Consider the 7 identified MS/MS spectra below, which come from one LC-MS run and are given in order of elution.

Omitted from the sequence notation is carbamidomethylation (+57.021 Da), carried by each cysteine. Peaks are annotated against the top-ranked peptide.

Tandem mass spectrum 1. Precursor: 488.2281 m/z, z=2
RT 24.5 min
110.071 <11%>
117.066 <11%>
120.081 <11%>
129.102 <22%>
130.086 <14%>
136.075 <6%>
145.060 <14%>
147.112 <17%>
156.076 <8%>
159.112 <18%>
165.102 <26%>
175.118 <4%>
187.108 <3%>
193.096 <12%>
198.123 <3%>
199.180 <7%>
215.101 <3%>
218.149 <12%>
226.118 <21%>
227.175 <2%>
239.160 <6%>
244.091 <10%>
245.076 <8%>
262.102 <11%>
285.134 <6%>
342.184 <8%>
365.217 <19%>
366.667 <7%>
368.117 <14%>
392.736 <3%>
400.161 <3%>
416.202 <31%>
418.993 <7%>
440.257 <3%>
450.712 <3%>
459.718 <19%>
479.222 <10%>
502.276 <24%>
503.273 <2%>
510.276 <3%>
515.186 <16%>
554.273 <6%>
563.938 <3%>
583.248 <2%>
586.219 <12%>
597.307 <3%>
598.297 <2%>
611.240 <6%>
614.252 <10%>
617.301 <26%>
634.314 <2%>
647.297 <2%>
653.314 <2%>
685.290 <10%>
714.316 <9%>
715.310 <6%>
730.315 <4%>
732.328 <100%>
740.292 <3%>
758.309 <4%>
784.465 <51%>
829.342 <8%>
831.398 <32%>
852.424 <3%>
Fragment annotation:
- y1 +K, 147.112
- y2 +A, 218.149
- y3 +F, 365.217
- y4 +H, 502.276
- y5 +D, 617.301
- y6 +D, 732.328
- y6 2+, 366.667
- y7 +V, 831.398
- y7 2+, 416.202
- y8 2+ +S, 459.718
- b2 +GS, 145.060
- b6, 611.240
- b7 +F, 758.309
- b8 +A, 829.342
- y1-H2O, 129.102
- y1-NH3, 130.086
- y6-H2O, 714.316
- y8-H2O 2+, 450.712
- b3-H2O, 226.118
- b7-H2O, 740.292
- a2, 117.066
- a6, 583.248
- a7, 730.315
- precursor-H2O 2+, 479.222
- int SV-CO, 159.112
- int SV, 187.108
- int VD, 215.101
- int HF, 285.134
- int DDH, 368.117
- int DHF, 400.161
- int DDHF, 515.186
- Imm-H, 110.071
- Imm-F, 120.081
Possible sequences:
1) GSVDDHFAK (confidence 99%)

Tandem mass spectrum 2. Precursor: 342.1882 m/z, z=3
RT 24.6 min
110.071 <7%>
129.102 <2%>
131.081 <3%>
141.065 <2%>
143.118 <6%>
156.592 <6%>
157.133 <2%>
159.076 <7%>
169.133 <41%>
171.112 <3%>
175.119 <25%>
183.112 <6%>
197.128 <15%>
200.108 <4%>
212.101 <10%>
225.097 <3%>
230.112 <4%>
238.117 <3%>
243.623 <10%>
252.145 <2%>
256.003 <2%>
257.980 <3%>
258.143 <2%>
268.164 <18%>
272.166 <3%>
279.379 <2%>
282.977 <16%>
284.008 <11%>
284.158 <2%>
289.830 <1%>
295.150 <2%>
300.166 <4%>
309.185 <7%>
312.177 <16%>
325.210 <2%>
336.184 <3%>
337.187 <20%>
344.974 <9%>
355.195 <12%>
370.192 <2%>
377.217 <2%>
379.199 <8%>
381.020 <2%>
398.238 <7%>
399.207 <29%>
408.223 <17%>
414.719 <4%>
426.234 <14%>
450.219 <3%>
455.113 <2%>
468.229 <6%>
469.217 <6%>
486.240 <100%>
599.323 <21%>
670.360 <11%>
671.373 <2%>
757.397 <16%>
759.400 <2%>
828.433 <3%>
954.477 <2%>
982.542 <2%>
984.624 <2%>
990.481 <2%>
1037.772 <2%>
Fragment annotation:
- y1 +R, 175.119
- y2 +H, 312.177
- y2 2+, 156.592
- y3 +S, 399.207
- y3 2+, 200.108
- y4 +S, 486.240
- y4 2+, 243.623
- y5 +L, 599.323
- y5 2+, 300.166
- y6 +A, 670.360
- y7 +S, 757.397
- y7 2+, 379.199
- y8 +A, 828.433
- y8 2+, 414.719
- b2 +PV, 197.128
- b3 +A, 268.164
- b4 +S, 355.195
- b5 +A, 426.234
- y2-NH3, 295.150
- y4-H2O, 468.229
- y4-NH3, 469.217
- y7-H2O 2+, 370.192
- b4-H2O, 337.187
- b5-H2O, 408.223
- a2, 169.133
- a5, 398.238
- precursor-H2O 3+, 336.184
- int AS-CO, 131.081
- int AS-H2O, 141.065
- int VA-CO, 143.118
- int AS, 159.076
- int VA, 171.112
- int ASA-H2O, 212.101
- int SH, 225.097
- int ASA, 230.112
- int VAS, 258.143
- Imm-H, 110.071
Possible sequences:
1) PVASALSSHR (confidence 99%)

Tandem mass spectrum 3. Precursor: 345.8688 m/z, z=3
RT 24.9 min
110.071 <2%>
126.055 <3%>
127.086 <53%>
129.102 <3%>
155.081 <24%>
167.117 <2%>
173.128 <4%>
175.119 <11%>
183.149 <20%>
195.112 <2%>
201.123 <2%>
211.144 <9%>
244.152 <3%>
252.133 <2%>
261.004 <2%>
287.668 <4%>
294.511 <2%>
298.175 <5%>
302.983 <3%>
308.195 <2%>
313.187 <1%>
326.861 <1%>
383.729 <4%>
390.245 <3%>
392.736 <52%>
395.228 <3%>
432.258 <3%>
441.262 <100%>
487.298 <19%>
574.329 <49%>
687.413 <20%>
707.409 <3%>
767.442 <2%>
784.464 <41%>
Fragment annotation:
- y1 +R, 175.119
- y3 +SK, 390.245
- y4 +P, 487.298
- y4 2+, 244.152
- y5 +S, 574.329
- y5 2+, 287.668
- y6 +I, 687.413
- y7 +P, 784.464
- y7 2+, 392.736
- y8 2+ +P, 441.262
- y8 3+, 294.511
- y9 3+ +P, 326.861
- b2 +GP, 155.081
- b3 +P, 252.133
- y7-NH3, 767.442
- y7-H2O 2+, 383.729
- y8-H2O 2+, 432.258
- a2, 127.086
- int PP-CO, 167.117
- int IS-CO, 173.128
- int PI-CO, 183.149
- int PP, 195.112
- int IS, 201.123
- int PI, 211.144
- int PIS, 298.175
- int PPI, 308.195
- int PSK, 313.187
- int PPIS, 395.228
Possible sequences:
1) GPPPISPSKR (confidence 99%)

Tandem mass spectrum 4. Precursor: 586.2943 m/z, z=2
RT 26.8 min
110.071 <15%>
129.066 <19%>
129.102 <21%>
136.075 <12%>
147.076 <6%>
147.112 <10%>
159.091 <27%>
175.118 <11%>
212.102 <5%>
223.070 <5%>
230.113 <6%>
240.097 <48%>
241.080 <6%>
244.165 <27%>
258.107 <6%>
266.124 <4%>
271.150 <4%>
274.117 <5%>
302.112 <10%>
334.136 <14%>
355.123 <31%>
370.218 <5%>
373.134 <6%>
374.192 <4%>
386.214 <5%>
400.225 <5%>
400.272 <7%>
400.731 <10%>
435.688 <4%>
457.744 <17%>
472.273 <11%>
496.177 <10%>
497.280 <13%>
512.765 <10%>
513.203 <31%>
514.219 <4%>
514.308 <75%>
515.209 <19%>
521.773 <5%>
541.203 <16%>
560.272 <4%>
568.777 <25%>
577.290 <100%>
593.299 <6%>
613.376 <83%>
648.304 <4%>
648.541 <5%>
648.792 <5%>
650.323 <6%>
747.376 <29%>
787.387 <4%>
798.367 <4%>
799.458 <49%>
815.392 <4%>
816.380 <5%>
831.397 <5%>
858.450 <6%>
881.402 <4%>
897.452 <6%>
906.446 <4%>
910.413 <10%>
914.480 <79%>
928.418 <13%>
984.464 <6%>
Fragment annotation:
- y1 +K, 147.112
- y2 +P, 244.165
- y4 +NR, 514.308
- y5 +V, 613.376
- y6 +W, 799.458
- y7 +D, 914.480
- y7 2+, 457.744
- y8 2+ +Q, 521.773
- b2 +EQ, 258.107
- b3 +D, 373.134
- b7, 928.418
- y1-H2O, 129.102
- y4-NH3, 497.280
- y7-NH3, 897.452
- y8-H2O 2+, 512.765
- b2-H2O, 240.097
- b2-NH3, 241.080
- b3-H2O, 355.123
- b4-H2O, 541.203
- b7-H2O, 910.413
- a2, 230.113
- precursor-H2O 2+, 577.290
- int NR, 271.150
- int DW-CO, 274.117
- int DW, 302.112
- int VNR, 370.218
- Imm-W, 159.091
Possible sequences:
1) EQDWVNRPK (confidence 99%)

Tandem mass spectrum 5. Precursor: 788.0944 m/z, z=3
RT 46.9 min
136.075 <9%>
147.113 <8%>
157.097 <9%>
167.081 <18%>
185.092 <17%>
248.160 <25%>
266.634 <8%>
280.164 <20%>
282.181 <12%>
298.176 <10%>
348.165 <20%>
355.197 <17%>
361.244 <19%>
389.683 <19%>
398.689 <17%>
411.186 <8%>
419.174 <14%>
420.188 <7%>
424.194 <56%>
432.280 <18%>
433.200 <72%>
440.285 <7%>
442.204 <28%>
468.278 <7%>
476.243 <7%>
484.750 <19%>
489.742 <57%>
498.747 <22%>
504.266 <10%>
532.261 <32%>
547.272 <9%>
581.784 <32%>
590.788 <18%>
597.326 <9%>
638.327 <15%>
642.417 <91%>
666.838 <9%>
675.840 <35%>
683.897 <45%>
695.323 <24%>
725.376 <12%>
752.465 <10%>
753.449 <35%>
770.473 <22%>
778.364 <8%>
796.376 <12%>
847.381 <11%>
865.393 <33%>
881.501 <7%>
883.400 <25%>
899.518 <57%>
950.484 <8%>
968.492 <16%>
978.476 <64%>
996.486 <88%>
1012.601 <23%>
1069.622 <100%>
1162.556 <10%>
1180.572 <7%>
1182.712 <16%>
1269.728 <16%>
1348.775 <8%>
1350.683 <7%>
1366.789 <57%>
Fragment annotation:
- y1 +K, 147.113
- y2 +T, 248.160
- y3 +L, 361.244
- y4 +A, 432.280
- y6 +PL, 642.417
- y7 +Q, 770.473
- y8 +E, 899.518
- y9 +L, 1012.601
- y10 +G, 1069.622
- y11 +L, 1182.712
- y12 +S, 1269.728
- y13 +P, 1366.789
- y13 2+, 683.897
- b4, 419.174
- b5 +L, 532.261
- b5 2+, 266.634
- b6 +Y, 695.323
- b6 2+, 348.165
- b7 +T, 796.376
- b7 2+, 398.689
- b8 +S, 883.400
- b8 2+, 442.204
- b9 +L, 996.486
- b9 2+, 498.747
- b10 2+ +P, 547.272
- b11 +S, 1180.572
- b11 2+, 590.788
- b13 +LG, 1350.683
- b13 2+, 675.840
- y7-H2O, 752.465
- y7-NH3, 753.449
- y8-H2O, 881.501
- y13-H2O, 1348.775
- b7-H2O, 778.364
- b7-H2O 2+, 389.683
- b8-H2O, 865.393
- b8-H2O 2+, 433.200
- b9-H2O, 978.476
- b9-H2O 2+, 489.742
- b11-H2O, 1162.556
- b11-H2O 2+, 581.784
- b12-H2O 2+, 638.327
- b13-H2O 2+, 666.838
- a5, 504.266
- a9, 968.492
- int PS-CO, 157.097
- int PS-H2O, 167.081
- int PS, 185.092
- int SLP-H2O, 280.164
- int PLA, 282.181
- int SLP, 298.176
- int PSLG, 355.197
- int PSLGL, 468.278
- int PSLGLE, 597.326
- Imm-Y, 136.075
Possible sequences:
1) HGSHLYTSLPSLGLEQPLALTK (confidence 99%)

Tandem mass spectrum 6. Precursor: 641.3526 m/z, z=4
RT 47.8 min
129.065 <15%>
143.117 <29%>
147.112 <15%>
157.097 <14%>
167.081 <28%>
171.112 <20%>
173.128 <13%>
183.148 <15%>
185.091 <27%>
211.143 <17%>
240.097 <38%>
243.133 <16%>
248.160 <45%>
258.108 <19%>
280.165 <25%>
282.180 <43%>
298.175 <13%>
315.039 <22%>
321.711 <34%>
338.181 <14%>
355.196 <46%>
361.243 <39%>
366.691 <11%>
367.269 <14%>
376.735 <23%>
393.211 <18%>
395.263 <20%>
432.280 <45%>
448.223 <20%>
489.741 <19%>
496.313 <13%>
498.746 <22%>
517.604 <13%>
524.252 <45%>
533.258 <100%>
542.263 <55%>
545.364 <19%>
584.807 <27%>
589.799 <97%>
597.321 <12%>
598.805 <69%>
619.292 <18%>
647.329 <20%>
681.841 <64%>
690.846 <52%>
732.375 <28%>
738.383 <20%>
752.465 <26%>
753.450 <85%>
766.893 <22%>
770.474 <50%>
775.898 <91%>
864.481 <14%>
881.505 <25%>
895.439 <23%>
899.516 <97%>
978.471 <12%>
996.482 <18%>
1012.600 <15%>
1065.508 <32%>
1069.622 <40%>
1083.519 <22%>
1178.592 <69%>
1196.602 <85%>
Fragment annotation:
- y1 +K, 147.112
- y2 +T, 248.160
- y3 +L, 361.243
- y4 +A, 432.280
- y5 +L, 545.364
- y6 2+ +P, 321.711
- y7 +Q, 770.474
- y8 +E, 899.516
- y9 +L, 1012.600
- y10 +G, 1069.622
- b3 +SLH, 338.181
- b6 +GSH, 619.292
- b7 +L, 732.375
- b7 2+, 366.691
- b8 +Y, 895.439
- b8 2+, 448.223
- b9 +T, 996.482
- b9 2+, 498.746
- b10 +S, 1083.519
- b10 2+, 542.263
- b11 +L, 1196.602
- b11 2+, 598.805
- b12 2+ +P, 647.329
- b13 2+ +S, 690.846
- b15 2+ +LG, 775.898
- b15 3+, 517.604
- y7-H2O, 752.465
- y7-NH3, 753.450
- y7-H2O 2+, 376.735
- y8-H2O, 881.505
- b9-H2O, 978.471
- b9-H2O 2+, 489.741
- b10-H2O, 1065.508
- b10-H2O 2+, 533.258
- b11-H2O, 1178.592
- b11-H2O 2+, 589.799
- b13-H2O 2+, 681.841
- b14-H2O 2+, 738.383
- b15-H2O 2+, 766.893
- a2, 173.128
- int LG-CO, 143.117
- int PS-CO, 157.097
- int PS-H2O, 167.081
- int LG, 171.112
- int LP-CO, 183.148
- int PS, 185.091
- int LP, 211.143
- int EQ-H2O, 240.097
- int LE, 243.133
- int EQ, 258.108
- int SLP-H2O, 280.165
- int PLA, 282.180
- int SLP, 298.175
- int PSLG, 355.196
- int PLAL, 395.263
- int PLALT, 496.313
- int PSLGLE, 597.321
Possible sequences:
1) SLHGSHLYTSLPSLGLEQPLALTK (confidence 99%)

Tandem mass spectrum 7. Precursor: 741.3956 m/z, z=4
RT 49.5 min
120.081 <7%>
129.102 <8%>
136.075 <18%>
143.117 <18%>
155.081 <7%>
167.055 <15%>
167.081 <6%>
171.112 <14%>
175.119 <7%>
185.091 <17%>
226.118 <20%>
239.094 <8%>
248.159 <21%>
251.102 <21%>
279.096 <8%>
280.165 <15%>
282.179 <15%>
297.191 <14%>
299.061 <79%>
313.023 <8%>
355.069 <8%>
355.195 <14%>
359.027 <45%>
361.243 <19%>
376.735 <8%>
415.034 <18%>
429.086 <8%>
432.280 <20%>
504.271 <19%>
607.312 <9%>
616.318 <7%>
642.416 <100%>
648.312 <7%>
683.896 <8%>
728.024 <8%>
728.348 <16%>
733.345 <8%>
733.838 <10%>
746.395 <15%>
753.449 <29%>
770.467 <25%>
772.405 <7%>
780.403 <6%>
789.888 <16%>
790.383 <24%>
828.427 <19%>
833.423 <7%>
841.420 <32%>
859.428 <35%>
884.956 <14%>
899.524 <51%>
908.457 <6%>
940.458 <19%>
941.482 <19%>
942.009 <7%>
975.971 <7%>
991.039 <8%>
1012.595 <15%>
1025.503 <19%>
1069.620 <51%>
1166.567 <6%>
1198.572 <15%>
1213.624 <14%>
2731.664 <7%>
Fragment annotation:
- y2 +TK, 248.159
- y3 +L, 361.243
- y4 +A, 432.280
- y6 +PL, 642.416
- y7 +Q, 770.467
- y8 +E, 899.524
- y9 +L, 1012.595
- y10 +G, 1069.620
- y13 2+ +PSL, 683.896
- b12 2+, 648.312
- y1-H2O, 129.102
- y7-NH3, 753.449
- y7-H2O 2+, 376.735
- b14-H2O 2+, 733.345
- b15-H2O 2+, 789.888
- int PLA, 282.179
- int PSLG, 355.195
- Imm-Y, 136.075
- b15-H2O 2+ iso1, 790.383
Possible sequences:
1) APTMSLHGSHLYTSLPSLGLEQPLALTK (confidence 90%)

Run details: Species sampled: Homo sapiens. Peptide fragmentation: HCD.